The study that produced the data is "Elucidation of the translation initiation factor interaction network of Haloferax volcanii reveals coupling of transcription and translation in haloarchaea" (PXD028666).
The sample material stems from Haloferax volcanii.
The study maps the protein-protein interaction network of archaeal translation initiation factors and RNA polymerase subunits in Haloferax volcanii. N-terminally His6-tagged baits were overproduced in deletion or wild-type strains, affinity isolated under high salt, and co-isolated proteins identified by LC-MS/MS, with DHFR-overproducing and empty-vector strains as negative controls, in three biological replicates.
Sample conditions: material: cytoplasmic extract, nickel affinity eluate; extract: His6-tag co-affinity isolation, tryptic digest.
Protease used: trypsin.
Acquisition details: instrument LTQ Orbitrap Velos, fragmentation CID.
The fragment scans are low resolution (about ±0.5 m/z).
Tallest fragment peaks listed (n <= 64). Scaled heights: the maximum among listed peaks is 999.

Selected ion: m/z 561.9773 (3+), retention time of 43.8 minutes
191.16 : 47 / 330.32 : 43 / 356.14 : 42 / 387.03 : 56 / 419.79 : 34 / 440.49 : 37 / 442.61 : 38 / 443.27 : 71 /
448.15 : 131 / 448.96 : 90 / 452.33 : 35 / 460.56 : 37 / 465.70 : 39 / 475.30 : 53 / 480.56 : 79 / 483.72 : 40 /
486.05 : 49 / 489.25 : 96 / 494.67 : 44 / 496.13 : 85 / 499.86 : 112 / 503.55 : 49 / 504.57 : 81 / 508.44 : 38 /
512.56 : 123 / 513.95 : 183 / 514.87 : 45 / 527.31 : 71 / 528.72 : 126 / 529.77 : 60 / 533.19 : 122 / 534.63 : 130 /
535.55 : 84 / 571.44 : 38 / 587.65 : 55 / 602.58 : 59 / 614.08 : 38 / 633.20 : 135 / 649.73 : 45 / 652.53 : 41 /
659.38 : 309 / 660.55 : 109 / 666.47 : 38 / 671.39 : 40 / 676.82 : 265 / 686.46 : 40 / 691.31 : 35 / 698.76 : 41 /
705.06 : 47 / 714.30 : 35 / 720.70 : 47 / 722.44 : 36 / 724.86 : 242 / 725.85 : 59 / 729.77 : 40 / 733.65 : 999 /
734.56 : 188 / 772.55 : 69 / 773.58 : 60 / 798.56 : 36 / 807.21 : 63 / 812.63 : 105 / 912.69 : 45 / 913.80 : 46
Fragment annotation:
y4	475.30
y6 +LA	659.38
y7 +L	772.55
y7^2+	387.03
y11^2+	633.20
y12^2+ +S	676.82
y13^2+ +N	733.65
y14^2+ +F	807.21
b6	671.39
b9-H2O^2+	504.57
a2	191.16
y6 iso1	660.55
First choice: AFNSNHQILLAEKAK
How sure: confident, 99%
Mods: none | Chemical formula: C75H122N22O22 | Calculated mass: 1682.9104 Da | Mass error: -0.2 ppm | Matched intensity: 39% | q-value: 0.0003 | Measured neutral mass: 1682.910 Da